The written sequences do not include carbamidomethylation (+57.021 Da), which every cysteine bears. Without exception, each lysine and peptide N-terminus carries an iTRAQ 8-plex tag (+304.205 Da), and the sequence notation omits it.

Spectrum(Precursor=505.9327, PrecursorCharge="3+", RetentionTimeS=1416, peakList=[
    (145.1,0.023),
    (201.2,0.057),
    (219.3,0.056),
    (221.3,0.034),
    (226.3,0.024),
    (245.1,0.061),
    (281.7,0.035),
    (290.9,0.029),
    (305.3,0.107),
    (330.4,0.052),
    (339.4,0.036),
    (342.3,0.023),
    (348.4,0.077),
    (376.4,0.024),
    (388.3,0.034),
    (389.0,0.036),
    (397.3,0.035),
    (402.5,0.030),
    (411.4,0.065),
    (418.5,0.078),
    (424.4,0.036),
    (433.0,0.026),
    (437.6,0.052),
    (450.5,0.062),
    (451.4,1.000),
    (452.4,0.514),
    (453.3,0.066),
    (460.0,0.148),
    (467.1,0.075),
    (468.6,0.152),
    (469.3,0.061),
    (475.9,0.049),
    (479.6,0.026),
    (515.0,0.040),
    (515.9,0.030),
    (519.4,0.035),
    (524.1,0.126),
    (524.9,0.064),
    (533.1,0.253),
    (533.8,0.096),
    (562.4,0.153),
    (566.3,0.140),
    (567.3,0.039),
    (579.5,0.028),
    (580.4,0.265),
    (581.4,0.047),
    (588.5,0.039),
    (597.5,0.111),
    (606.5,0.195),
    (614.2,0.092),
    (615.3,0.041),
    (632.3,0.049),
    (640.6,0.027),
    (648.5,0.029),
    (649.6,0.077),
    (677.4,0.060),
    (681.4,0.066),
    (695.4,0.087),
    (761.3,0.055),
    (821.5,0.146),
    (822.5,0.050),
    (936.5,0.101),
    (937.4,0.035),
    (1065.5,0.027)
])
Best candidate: FNDGT(-h2o)DEK
Conf.: 0.80
Competing matches: none found
Observed mass: 1514.776 Da
What each peak is: y1++ (226.3) | b5++ (411.4) | y5++ (418.5) | a1 (424.4) | y1 (451.4) | b6-H2O++ (460.0) | b6++ (468.6) | y6++ (475.9) | y7++ (533.1) | y2-H2O (562.4) | b2 (566.3) | b2 iso1 (567.3) | y2 (580.4) | y2 iso1 (581.4) | y3-H2O (677.4) | b3 (681.4) | y3 (695.4) | b5 (821.5) | b5 iso1 (822.5) | b6 (936.5) | b6 iso1 (937.4) | b7 (1065.5)

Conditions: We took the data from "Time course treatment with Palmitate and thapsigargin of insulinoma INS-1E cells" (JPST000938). Species of origin: Rattus rattus. Proteins were cut into peptides with trypsin. Instrument = LTQ Orbitrap Velos; fragmentation = CID. Low-resolution MS/MS; allow 0.5 m/z on fragment masses.